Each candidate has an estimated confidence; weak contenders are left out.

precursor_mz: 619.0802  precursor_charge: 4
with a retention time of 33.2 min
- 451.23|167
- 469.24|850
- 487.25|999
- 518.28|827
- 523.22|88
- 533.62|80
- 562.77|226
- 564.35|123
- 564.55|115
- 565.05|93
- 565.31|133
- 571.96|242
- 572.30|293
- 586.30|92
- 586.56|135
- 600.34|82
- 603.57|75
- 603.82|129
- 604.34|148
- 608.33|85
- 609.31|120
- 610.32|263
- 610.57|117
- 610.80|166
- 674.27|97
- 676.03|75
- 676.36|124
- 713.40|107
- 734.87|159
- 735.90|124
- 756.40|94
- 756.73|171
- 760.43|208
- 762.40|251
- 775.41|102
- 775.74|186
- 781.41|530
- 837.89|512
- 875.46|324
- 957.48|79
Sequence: TDRIKEAQEKTGLQDGVRTGTGL [probable, 90%]
Modified residues: none
Theoretical neutral mass: 2472.2932 Da
Cleavages seen: 7 of 22
Protein: CoA carboxyltransferase N-terminal domain-containing protein (CHLRE_12g484000v5, A0A2K3D1L8)
Location: 137-159
Stretches of unproven order: T1-L13, G16-V17, T19-T21
Assigned peaks: y6 604.34; y8 760.43; y9 875.46; b13^2 735.90; b14^3 533.62; b15^3 571.96; b18^3 676.03; b21^3 762.40; b22^3 781.41; b4-NH3 469.24; internal-QEKT 487.25; b15^3 13C 572.30; b18^3 13C 676.36

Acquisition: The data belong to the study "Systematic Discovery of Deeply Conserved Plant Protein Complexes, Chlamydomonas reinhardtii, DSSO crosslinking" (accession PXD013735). The biological source of the sample is Chlamydomonas reinhardtii. The sample: run type: fraction series; strain: UTEX 90; material: whole-cell native extract; treatment: DSSO crosslinking (0.5 mM, 1 hour); extract: size exclusion chromatography fraction of native extract; fraction: SEC fraction 14. Protein cleavage by chymotrypsin. The instrument was Orbitrap Fusion Lumos, and the fragmentation method was CID.